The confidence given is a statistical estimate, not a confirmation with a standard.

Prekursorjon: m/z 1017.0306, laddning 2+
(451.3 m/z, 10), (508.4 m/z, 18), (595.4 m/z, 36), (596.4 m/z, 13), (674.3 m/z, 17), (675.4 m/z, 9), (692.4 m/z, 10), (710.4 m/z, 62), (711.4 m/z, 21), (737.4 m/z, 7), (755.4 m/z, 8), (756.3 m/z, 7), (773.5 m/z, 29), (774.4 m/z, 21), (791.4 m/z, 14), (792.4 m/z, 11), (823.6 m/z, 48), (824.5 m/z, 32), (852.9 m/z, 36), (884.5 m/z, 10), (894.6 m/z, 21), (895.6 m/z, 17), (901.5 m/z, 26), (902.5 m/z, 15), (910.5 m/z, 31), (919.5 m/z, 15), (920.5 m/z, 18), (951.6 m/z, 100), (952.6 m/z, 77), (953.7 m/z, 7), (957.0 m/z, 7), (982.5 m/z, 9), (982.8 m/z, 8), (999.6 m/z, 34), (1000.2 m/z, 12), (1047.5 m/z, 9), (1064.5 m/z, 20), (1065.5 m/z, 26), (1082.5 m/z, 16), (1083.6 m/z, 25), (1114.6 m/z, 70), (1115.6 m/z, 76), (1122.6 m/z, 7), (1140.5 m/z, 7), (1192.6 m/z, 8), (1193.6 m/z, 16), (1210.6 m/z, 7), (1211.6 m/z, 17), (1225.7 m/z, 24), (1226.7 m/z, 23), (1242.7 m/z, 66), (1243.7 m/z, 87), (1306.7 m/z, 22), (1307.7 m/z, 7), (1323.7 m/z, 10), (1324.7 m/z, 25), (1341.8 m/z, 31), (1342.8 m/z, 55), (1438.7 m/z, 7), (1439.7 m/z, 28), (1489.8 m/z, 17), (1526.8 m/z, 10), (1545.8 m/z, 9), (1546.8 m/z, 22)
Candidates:
1. TLDGTGFVQYGALDSGK[TMTpro]	almost certain, 99%
Mods: a TMTpro tag on K17
Chemical formula: C84[13C]7H142N20[15N]2O30
Monoisotopic mass: 2032.0438 Da
Mass error: +1.4 ppm
Bonds covered: 12 of 16
Source protein: Cholesterol esterase (KY5_5546, A0A291QGF0)
Taxon: Streptomyces formicae
Precursor neutral mass: 2032.047 Da
What each peak is:
451.3  y1
508.4  y2
595.4  y3
596.4  y3 M+1
674.3  b7-H2O
675.4  b7-H2O M+1
692.4  b7
710.4  y4
711.4  y4 M+1
773.5  y12²⁺ or b8-H2O
791.4  b8
823.6  y5
824.5  y5 M+1
852.9  y14²⁺
894.6  y6
901.5  b9-H2O
919.5  b9
951.6  y7
952.6  y7 M+1
1064.5  b10-H2O
1065.5  b10-NH3
1082.5  b10
1114.6  y8
1122.6  b11-NH3
1192.6  b12-H2O
1193.6  b12-NH3
1210.6  b12
1225.7  y9-NH3
1226.7  y9-NH3 M+1
1242.7  y9
1306.7  b13-NH3
1307.7  b13-NH3 M+1
1323.7  b13
1341.8  y10
1438.7  b14
1545.8  y12

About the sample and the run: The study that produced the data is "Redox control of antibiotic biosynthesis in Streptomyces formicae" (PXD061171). Organism of origin: Streptomyces formicae. Recorded for this sample: material: whole-cell biomass; medium: SFM agar; time: 5 days growth. The sample was digested using trypsin. The instrument was Orbitrap Eclipse, and the fragmentation method was CID. Fragments were measured at unit resolution, so match them within 0.5 m/z.